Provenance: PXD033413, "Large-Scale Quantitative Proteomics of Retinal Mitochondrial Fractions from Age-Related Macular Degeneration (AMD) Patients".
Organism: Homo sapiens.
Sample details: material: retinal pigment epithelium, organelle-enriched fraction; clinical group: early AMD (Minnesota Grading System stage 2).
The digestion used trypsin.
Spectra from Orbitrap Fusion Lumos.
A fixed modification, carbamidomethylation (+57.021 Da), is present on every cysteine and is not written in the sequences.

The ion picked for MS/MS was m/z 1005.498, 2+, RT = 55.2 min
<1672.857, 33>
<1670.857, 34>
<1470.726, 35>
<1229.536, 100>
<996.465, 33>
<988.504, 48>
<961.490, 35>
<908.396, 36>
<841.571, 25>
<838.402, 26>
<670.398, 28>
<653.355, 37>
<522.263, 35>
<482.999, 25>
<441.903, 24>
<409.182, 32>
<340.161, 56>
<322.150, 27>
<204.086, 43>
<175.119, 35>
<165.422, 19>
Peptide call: NPQSILKPHSPTYNDEGL (90%)
Modified residues: none; Molecular formula: C88H136N24O30; Explained intensity: 55%; Cleavages seen: 5 of 17; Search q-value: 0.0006; Source protein: Ubiquinol-cytochrome c reductase complex assembly factor 1 (UQCC1, Q9NVA1); Position in protein: 282-299; Organism: Homo sapiens; Precursor neutral mass: 2008.981 Da; Residues the ladder does not order: N1-Q3, S4-I5, P8-S10, P11-L18
Identified fragments:
<1672.857, 33> (none)
<1670.857, 34> (y15)
<1470.726, 35> (y13)
<1229.536, 100> (y11)
<996.465, 33> (none)
<988.504, 48> (none)
<961.490, 35> (none)
<908.396, 36> (y8)
<841.571, 25> (none)
<838.402, 26> (b15-17(2+))
<670.398, 28> (none)
<653.355, 37> (b6)
<522.263, 35> (b5-18)
<482.999, 25> (none)
<441.903, 24> (none)
<409.182, 32> (b4-18)
<340.161, 56> (b3)
<322.150, 27> (b3-18)
<204.086, 43> (none)
<175.119, 35> (none)
<165.422, 19> (none)